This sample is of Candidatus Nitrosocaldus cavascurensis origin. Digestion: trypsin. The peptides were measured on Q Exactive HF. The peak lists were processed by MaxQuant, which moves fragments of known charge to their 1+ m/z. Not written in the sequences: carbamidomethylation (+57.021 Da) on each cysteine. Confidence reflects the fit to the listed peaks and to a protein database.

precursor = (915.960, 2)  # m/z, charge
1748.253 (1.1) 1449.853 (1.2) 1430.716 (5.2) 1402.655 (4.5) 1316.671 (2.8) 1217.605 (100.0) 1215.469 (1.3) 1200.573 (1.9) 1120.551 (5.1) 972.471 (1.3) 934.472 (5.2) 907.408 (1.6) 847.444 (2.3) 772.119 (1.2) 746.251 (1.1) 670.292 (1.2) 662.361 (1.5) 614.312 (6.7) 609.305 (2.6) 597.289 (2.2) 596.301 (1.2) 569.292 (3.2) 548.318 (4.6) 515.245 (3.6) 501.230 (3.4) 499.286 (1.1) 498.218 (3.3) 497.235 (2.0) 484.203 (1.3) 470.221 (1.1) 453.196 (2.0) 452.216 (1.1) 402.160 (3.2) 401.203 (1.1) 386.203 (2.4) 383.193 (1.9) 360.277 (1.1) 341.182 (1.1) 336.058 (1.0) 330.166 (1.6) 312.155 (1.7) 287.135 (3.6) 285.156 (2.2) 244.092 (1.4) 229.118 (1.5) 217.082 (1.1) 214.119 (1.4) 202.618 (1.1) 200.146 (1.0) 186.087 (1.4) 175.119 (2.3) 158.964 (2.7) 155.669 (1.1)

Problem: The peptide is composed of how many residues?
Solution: The peptide is 16 residues long.

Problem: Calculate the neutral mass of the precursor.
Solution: 1829.905 Da. Working: subtract the proton mass 1.00728 from the m/z, then multiply by 2.

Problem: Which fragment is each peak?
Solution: 1217.605: y10, 614.312: b6, 1430.716: y12, 934.472: y8, 1120.551: y9, 548.318: y4, 515.245: b5, 287.135: int(TAN), 498.218: b5-NH3, 402.160: int(DTAN), 1316.671: y11, 609.305: y10^2+, 386.203: int(TANV), 847.444: y7, 175.119: y1, 597.289: b6-NH3, 285.156: int(ANV), 497.235: b5-H2O, 1200.573: y10-NH3, 383.193: b4-H2O, 312.155: b3-H2O, 330.166: b3, 229.118: b2, 662.361: y5, 186.087: int(AN), 214.119: int(NV), 596.301: b6-H2O, 670.292: int(PWSANN), 217.082: int(DT), 401.203: b4

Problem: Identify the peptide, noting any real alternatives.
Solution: LDTANVPWSANNPLYR, 99%

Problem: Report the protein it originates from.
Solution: Uncharacterized protein (NCAV_0122, A0A2K5ANV6), residues 573 to 588.